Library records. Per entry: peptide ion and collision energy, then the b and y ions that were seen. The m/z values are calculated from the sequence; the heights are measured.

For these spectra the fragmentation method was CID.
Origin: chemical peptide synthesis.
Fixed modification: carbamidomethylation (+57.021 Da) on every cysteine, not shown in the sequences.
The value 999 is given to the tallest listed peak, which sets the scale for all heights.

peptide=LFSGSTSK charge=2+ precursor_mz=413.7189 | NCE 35
147.113 20 y_1
211.616 120 y_4^2
261.160 519 b_2
283.643 40 y_6^2
348.192 160 b_3
357.177 40 y_7^2
405.213 300 b_4
479.246 340 y_5
492.245 20 b_5
566.278 849 y_6
680.325 999 b_7
713.346 110 y_7

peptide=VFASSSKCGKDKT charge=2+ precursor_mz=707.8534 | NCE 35
247.144 140 b_2
248.160 80 y_2
318.181 30 b_3
363.187 20 y_3
405.213 40 b_4
462.234 10 y_8^2
491.282 40 y_4
492.245 20 b_5
505.750 20 y_9^2
548.304 90 y_5
549.266 160 y_10^2
584.277 430 b_11^2
648.324 999 b_12^2
658.319 280 y_12^2
836.429 40 y_7
867.403 20 b_8
923.461 90 y_8
924.424 80 b_9
1010.494 50 y_9
1052.519 150 b_10
1097.526 150 y_10
1167.546 190 b_11
1168.563 160 y_11

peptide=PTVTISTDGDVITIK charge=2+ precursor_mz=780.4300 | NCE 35
260.197 20 y_2
298.176 30 b_3
361.245 90 y_3
399.224 80 b_4
474.329 60 y_4
512.308 110 b_5
573.397 70 y_5
581.322 70 y_11^2
599.340 40 b_6
681.380 20 y_13^2
688.424 30 y_6
700.388 20 b_7
745.445 160 y_7
815.415 70 b_8
860.472 170 y_8
961.520 230 y_9
987.463 60 b_10
1048.552 999 y_10
1086.531 40 b_11
1161.636 220 y_11
1199.615 80 b_12
1262.684 240 y_12
1300.663 20 b_13
1361.752 90 y_13
1413.747 20 b_14
1462.800 10 y_14

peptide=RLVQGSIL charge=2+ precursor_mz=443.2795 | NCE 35
132.102 90 y_1
245.186 100 y_2
270.192 10 b_2
321.190 40 b_6^2
332.218 10 y_3
369.261 999 b_3
377.732 470 b_7^2
389.239 80 y_4
497.319 130 b_4
517.298 90 y_5
554.341 30 b_5
616.366 10 y_6
641.373 260 b_6
754.457 769 b_7

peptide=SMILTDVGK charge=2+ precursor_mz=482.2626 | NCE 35
204.134 20 y_2
219.080 360 b_2
303.203 30 y_3
332.164 240 b_3
373.226 130 y_7^2
418.230 70 y_4
438.747 20 y_8^2
445.248 130 b_4
519.277 280 y_5
546.296 40 b_5
632.361 629 y_6
661.323 20 b_6
745.445 999 y_7
760.391 30 b_7
817.412 10 b_8

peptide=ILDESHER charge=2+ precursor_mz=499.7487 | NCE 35
227.175 40 b_2
342.202 10 b_3
386.665 50 y_6^2
441.220 80 y_3
443.207 999 y_7^2
528.253 20 y_4
657.295 20 y_5
772.322 130 y_6
885.406 40 y_7

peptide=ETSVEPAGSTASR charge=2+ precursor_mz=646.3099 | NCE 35
262.151 10 y_2
333.188 10 y_3
373.693 30 y_8^2
417.198 30 b_4
434.236 40 y_4
438.215 20 y_9^2
521.268 30 y_5
531.265 40 y_11^2
546.241 150 b_5
578.289 90 y_6
714.330 20 b_7
746.379 999 y_8
858.384 20 b_9
875.422 310 y_9
974.490 30 y_10
1061.522 40 y_11

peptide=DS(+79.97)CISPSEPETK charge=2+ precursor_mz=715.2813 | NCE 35
248.160 40 y_2
443.063 60 b_3
474.256 979 y_4
556.147 210 b_4
574.269 40 y_10^2
603.298 70 y_5
643.179 90 b_5
657.768 160 y_11^2
690.330 40 y_6
787.383 999 y_7
827.264 10 b_7
874.415 949 y_8
956.307 210 b_8
987.499 70 y_9
1147.530 10 y_10
1182.402 20 b_10
1283.450 10 b_11

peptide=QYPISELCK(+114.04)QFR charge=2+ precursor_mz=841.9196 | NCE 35
292.129 20 b_2
322.187 60 y_2
389.182 20 b_3
450.246 90 y_3
483.253 30 y_6^2
502.266 10 b_4
589.298 20 b_5
591.290 90 y_8^2
692.384 90 y_4
696.359 999 y_10^2
718.341 20 b_6
777.890 90 y_11^2
831.425 20 b_7
852.414 180 y_5
965.499 160 y_6
991.455 20 b_8
1094.541 60 y_7
1181.573 200 y_8
1233.593 20 b_9
1294.657 10 y_9
1391.710 140 y_10
1508.720 10 b_11

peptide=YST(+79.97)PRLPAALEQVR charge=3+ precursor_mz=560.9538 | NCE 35
175.119 70 y_1
201.627 30 y_3^2
251.103 120 b_2
266.148 10 y_4^2
274.187 130 y_2
322.690 210 y_5^2
343.139 70 b_5^2
358.208 120 y_6^2
393.727 20 y_7^2
399.681 100 b_6^2
402.246 360 y_3
432.117 320 b_3
442.253 240 y_8^2
448.207 70 b_7^2
483.726 170 b_8^2
498.795 140 y_9^2
519.244 290 b_9^2
529.169 260 b_4
531.289 949 y_4
575.786 140 b_10^2
576.846 70 y_10^2
625.372 999 y_11^2
640.308 100 b_11^2
644.373 400 y_5
685.271 50 b_5
704.337 80 b_12^2
715.410 430 y_6
753.871 90 b_13^2
759.395 320 y_13^2
786.447 130 y_7
798.355 170 b_6
883.500 40 y_8
895.407 20 b_7
966.444 100 b_8
1037.482 200 b_9
1150.566 30 b_10

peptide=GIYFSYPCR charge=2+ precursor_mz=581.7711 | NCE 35
171.113 10 b_2
175.119 30 y_1
334.176 280 b_3
335.150 50 y_2
341.652 10 y_5^2
432.202 999 y_3
481.245 260 b_4
496.718 829 y_7^2
553.260 30 y_8^2
568.277 390 b_5
595.266 569 y_4
682.298 739 y_5
731.340 569 b_6
828.393 30 b_7
829.366 569 y_6
988.423 60 b_8
992.429 240 y_7